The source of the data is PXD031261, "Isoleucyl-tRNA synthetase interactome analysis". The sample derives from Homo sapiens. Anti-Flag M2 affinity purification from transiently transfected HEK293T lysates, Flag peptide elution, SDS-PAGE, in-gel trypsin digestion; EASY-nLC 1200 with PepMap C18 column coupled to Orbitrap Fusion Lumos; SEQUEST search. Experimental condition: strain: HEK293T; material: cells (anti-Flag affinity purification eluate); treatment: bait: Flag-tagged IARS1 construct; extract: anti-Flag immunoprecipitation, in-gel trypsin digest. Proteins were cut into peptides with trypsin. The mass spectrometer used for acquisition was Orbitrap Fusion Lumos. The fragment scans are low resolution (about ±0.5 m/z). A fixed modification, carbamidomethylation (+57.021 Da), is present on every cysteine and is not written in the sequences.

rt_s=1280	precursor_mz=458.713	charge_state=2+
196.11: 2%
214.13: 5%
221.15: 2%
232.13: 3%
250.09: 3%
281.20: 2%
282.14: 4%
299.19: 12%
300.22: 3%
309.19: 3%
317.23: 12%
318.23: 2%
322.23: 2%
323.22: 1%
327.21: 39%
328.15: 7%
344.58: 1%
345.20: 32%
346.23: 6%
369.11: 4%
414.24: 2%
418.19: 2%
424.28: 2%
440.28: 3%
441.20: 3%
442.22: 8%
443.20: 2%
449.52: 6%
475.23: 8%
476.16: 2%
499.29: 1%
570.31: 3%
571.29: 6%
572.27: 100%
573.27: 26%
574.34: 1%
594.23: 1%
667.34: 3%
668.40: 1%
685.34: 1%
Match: GSSLPGPACA (confidence 99%)
Modifications: only the fixed ones
Matched intensity: 74%
Bond coverage: 4 of 9
Source protein: Isoleucine--tRNA ligase, cytoplasmic (IARS1, P41252)
Protein positions: 1072-1081
Cleavage: one end was not made by the enzyme
Fragment assignments: b3-H2O (214.13), y2 (250.09), a4 (317.23), b4-H2O (327.21), b4 (345.20), y4 (418.19), b5 (442.22), b5+i (443.20), y5 (475.23), y5+i (476.16), b6 (499.29), y6 (572.27), y6+i (573.27), b8 (667.34), b8+i (668.40)